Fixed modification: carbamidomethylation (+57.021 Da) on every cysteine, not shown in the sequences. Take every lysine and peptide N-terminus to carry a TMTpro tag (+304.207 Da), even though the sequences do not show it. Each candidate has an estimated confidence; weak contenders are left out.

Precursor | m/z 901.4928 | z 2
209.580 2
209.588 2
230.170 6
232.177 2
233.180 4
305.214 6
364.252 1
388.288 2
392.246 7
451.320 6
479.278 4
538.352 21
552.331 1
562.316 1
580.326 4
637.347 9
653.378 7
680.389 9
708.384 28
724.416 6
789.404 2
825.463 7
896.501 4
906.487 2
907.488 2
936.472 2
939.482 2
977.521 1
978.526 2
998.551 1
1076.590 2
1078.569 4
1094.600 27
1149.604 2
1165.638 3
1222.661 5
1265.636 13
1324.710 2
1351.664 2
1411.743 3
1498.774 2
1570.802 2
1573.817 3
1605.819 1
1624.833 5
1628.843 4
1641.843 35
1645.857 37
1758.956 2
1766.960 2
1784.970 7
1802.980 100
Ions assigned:
451.32,y1+
538.35,y2+
653.38,y3+
724.42,y4+
825.46,y5+
896.50,y6+
1094.60,y8+
1165.64,y9+
1222.66,y10+
392.25,b1+
479.28,b2+
580.33,b3+
637.35,b4+
708.38,b5+
906.49,b7+
977.52,b8+
1078.57,b9+
1149.60,b10+
1351.66,b12+
1076.59,y8-H2O+
562.32,b3-H2O+
364.25,a1+
552.33,a3+
680.39,a5+
305.21,cleaved tag
Leading candidate: SSTGAPTATADSK
Est. probability: 99%
Mods: only the fixed ones | Explained intensity: 41% | Bonds covered: 11 of 12 | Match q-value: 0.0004 | Source protein: E3 ubiquitin-protein ligase (HECTD1, A0A9F3QST7) | Taxon: Python bivittatus | Measured neutral mass: 1800.971 Da

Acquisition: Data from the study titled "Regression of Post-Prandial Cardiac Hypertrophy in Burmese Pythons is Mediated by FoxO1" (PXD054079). Sample from Python bivittatus. Conditions of this sample: material: heart ventricle tissue; mixed: pooled feeding timepoints (TMT multiplex). The protease here was trypsin. Instrument: Q Exactive HF-X. Multiply charged fragments may be listed at their singly charged m/z, since the data were charge-deconvoluted.